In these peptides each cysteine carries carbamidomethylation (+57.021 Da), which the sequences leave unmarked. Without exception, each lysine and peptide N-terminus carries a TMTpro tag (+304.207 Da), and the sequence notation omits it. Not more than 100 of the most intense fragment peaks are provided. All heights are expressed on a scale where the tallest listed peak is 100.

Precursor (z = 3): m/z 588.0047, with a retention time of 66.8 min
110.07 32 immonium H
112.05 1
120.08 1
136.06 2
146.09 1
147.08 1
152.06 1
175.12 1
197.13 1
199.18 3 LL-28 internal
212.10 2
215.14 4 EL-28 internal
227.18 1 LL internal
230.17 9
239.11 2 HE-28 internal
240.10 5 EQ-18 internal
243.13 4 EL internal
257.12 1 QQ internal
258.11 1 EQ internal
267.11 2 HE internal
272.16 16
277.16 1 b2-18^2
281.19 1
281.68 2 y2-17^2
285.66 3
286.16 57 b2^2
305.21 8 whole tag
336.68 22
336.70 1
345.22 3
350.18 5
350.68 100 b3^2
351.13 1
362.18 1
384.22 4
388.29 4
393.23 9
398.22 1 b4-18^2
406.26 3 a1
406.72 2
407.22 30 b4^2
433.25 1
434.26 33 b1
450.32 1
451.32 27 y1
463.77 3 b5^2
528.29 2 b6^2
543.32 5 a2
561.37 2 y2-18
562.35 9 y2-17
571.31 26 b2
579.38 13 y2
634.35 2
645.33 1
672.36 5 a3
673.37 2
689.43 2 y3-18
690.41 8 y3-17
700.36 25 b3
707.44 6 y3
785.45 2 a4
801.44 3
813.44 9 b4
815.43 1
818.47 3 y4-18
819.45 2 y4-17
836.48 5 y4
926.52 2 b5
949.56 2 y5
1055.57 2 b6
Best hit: EHELLEQQK (99%)
Modifications: only the fixed ones
Elemental formula: C65[13C]14H130N16[15N]4O24
Share of listed intensity explained: 81%
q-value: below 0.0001
Taxon: Homo sapiens

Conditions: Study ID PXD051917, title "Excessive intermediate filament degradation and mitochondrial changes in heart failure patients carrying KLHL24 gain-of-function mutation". The material is from Homo sapiens. Protease for the digest: trypsin. MS instrument: Orbitrap Exploris 480 | fragmentation: HCD.